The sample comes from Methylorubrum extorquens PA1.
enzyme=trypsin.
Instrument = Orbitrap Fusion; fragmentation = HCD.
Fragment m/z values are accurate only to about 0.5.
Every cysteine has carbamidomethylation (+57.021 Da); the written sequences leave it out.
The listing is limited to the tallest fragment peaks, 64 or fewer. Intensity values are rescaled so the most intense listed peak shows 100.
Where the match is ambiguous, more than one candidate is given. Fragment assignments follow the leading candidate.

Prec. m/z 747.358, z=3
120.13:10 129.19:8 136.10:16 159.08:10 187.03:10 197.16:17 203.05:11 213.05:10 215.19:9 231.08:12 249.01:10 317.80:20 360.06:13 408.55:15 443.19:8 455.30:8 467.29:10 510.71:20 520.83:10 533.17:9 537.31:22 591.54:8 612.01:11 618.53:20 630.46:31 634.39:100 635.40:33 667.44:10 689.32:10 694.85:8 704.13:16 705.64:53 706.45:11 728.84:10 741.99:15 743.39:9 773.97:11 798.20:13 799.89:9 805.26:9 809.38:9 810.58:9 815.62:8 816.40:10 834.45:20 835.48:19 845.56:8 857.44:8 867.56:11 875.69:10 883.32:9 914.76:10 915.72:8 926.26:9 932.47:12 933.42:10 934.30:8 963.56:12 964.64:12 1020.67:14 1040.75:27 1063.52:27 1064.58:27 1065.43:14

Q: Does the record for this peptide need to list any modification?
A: No modification to report.

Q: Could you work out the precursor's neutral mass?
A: 2239.052 Da; that is (m/z − 1.00728) times 3.

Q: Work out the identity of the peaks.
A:
y5: 537.31
y6 +P: 634.39
y6²⁺: 317.80
y7 +A: 705.64
y8 +E: 834.45
y9 +E: 963.56
b6: 689.32
b9 +ADG: 932.47
b10 +M: 1063.52
b13²⁺ +LTE: 704.13
y2-NH3: 215.19
y8-H2O: 816.40
b8-H2O: 857.44
b12-H2O²⁺: 630.46
b13-H2O²⁺: 694.85
immonium F: 120.13
immonium Y: 136.10
y6 13C: 635.40
y7 13C: 706.45

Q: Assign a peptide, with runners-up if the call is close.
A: IPYTVDADGMLTEEAPGFTGR, confident, 99%

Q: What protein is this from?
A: Isoleucine--tRNA ligase (ileS, B7L2F7), residues 384 to 404.